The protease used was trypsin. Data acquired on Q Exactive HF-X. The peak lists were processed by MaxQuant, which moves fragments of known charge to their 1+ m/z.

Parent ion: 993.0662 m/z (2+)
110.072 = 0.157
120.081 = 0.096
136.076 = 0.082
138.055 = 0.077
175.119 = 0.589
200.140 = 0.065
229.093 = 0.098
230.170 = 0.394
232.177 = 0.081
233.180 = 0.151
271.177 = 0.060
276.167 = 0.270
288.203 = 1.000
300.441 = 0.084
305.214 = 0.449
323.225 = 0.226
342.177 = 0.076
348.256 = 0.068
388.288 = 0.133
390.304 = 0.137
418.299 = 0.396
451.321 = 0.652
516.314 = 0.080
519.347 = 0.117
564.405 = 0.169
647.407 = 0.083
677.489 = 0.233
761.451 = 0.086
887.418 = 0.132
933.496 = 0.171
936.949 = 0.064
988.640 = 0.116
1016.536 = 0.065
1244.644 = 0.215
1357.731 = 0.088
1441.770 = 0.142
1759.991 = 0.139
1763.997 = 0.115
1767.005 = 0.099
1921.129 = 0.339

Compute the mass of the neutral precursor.
It comes to 1984.118 Da, via (m/z − 1.00728) × 2.

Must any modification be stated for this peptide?
Yes. Mods: a TMTpro tag on the N-terminus, oxidation on M7 and a TMTpro tag on K12.

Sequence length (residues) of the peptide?
12 residues long.

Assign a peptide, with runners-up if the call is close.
{"[TMTpro]-LTQNGDM[Oxidation]LDLLK[TMTpro]": "confident, 99%"}

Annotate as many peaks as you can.
305.214 (intact tag) | 390.304 (a1) | 418.299 (b1) | 451.321 (y1) | 519.347 (b2) | 564.405 (y2) | 647.407 (b3) | 677.489 (y3) | 761.451 (b4) | 933.496 (b6) | 988.640 (y6-CH4SO) | 1016.536 (b7-CH4SO) | 1244.644 (b9-CH4SO) | 1357.731 (b10-CH4SO)

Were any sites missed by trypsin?
The peptide contains none.

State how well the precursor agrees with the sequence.
Theoretical m/z 993.0653; mass error +0.9 ppm.